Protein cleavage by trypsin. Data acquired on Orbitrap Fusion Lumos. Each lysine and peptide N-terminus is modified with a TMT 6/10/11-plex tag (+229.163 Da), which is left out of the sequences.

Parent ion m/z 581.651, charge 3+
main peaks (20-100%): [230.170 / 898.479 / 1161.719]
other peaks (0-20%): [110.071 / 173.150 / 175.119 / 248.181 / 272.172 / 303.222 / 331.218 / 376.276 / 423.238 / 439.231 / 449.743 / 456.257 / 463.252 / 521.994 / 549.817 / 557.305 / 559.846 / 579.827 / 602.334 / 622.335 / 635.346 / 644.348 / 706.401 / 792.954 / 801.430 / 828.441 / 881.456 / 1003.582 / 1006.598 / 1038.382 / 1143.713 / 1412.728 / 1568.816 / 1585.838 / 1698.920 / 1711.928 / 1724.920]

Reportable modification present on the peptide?
No, none.

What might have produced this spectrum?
{"TPSSSRPPFTPPSR": "99%"}

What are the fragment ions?
175.119,y1
456.257,y4
557.305,y5
801.430,y7
898.479,y8
449.743,y8++
1412.728,y13
331.218,b1
602.334,b4
423.238,b6++
644.348,b10++
1568.816,b13
439.231,y4-NH3
881.456,y8-NH3
828.441,b6-NH3
463.252,b7-NH3++
635.346,b10-H2O++
303.222,a1
230.170,whole tag

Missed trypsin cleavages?
It has none.